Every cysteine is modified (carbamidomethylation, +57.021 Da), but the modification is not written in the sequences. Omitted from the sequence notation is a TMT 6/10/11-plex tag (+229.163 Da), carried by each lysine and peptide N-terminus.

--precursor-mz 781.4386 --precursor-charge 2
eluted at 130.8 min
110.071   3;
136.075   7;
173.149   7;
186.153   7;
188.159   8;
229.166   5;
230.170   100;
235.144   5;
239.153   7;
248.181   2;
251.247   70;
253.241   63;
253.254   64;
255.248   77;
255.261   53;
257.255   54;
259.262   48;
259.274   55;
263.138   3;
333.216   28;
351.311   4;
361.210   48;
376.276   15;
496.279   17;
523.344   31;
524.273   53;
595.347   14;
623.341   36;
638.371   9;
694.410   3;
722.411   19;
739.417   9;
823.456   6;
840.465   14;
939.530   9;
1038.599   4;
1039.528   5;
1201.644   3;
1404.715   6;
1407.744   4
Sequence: MYVVTTDFK - confident, 99%
Modifications: only the fixed ones | Chemical formula: C67[13C]8H118N12[15N]2O19S | Matched intensity: 43% | Neutral mass: 1560.863 Da | Order not shown by the fragments: none
Peaks accounted for: imm(Y) (136.075) | tag ion (230.170) | a1 (333.216) | b1 (361.210) | y1 (376.276) | a2 (496.279) | y2 (523.344) | b2 (524.273) | a3 (595.347) | b3 (623.341) | y3 (638.371) | b4 (722.411) | y4 (739.417) | b5 (823.456) | y5 (840.465) | y6 (939.530) | y7 (1038.599) | b7 (1039.528)

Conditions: Species: Mytilus galloprovincialis. Experimental condition: material: oocytes; multiplexed conditions: seawater control, DMSO 1.5 M, ethylene glycol 1.5 M, each cryoprotectant with flash freezing or monitored slow freezing; fraction: 5. Digestion was done with trypsin. The instrument was LTQ Orbitrap Elite.